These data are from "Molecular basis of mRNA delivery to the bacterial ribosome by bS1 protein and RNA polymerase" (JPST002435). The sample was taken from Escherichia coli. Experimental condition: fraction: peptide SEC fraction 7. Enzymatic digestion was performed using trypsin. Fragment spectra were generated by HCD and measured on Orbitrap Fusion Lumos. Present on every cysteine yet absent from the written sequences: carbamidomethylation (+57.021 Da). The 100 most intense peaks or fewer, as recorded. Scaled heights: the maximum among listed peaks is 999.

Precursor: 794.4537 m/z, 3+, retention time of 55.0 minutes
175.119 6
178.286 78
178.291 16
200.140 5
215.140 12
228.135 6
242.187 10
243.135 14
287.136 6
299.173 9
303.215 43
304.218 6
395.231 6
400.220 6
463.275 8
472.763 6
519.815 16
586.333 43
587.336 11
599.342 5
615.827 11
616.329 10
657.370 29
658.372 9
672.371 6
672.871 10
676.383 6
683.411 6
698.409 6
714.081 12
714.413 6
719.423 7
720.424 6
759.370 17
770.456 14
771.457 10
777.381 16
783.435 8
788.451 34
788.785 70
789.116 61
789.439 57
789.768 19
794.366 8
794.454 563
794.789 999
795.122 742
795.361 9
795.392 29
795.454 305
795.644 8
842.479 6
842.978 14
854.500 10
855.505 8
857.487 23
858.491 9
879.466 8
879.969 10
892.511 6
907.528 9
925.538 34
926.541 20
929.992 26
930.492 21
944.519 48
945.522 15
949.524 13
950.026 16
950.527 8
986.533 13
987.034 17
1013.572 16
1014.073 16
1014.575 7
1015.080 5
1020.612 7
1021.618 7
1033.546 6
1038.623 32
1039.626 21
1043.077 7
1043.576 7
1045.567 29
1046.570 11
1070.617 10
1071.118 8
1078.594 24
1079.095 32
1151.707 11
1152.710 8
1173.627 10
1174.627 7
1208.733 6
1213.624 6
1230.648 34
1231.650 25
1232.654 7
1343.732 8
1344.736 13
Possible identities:
1) EIIKDVGVAIIGQTSSLAPADKR - 0.99
PTMs: none; Chemical formula: C104H181N29O34; Calculated monoisotopic mass: 2380.3326 Da; Error: +2.8 ppm; Bonds covered: 18 of 22; Source protein: Thymidine phosphorylase (deoA, Q8XB35); Location: 144-166; Taxon: Escherichia coli; Observed mass: 2380.339 Da; Order not shown by the fragments: E1-I2, G7-V8, P19-D21
Ion assignments:
175.12 y1
215.14 a2
228.14 int. GVA
242.19 int. IK
243.14 b2
287.14 int. GQT
299.17 int. IGQ
303.22 y2
304.22 y2 M+1
400.22 int. KDVG
463.28 b9++
472.76 y9++
519.82 b10++
586.33 y5
587.34 y5 M+1
599.34 b5
615.83 y12++
616.33 y12++ M+1
657.37 y6
658.37 y6 M+1
672.37 y13++
698.41 b6
719.42 b14++
770.46 y7
771.46 y7 M+1
788.45 prec-H2O+++
788.79 prec-NH3+++
789.12 prec-NH3+++ M+1
794.45 prec+++
794.79 prec+++ M+1
795.12 prec+++ M+2
795.45 prec+++ M+3
842.48 y17++
854.50 b8
855.51 b8 M+1
857.49 y8
858.49 y8 M+1
907.53 b9-H2O
925.54 b9
926.54 b9 M+1
944.52 y9
945.52 y9 M+1
949.52 y19++
950.03 y19++ M+1
950.53 y19++ M+2
1013.57 y20++
1014.07 y20++ M+1
1014.58 y20++ M+2
1015.08 y20++ M+3
1020.61 b10-H2O
1021.62 b10-H2O M+1
1038.62 b10
1039.63 b10 M+1
1045.57 y10
1046.57 y10 M+1
1151.71 b11
1152.71 b11 M+1
1173.63 y11
1174.63 y11 M+1
1208.73 b12
1213.62 y12-NH3
1230.65 y12
1231.65 y12 M+1
1232.65 y12 M+2
1343.73 y13
1344.74 y13 M+1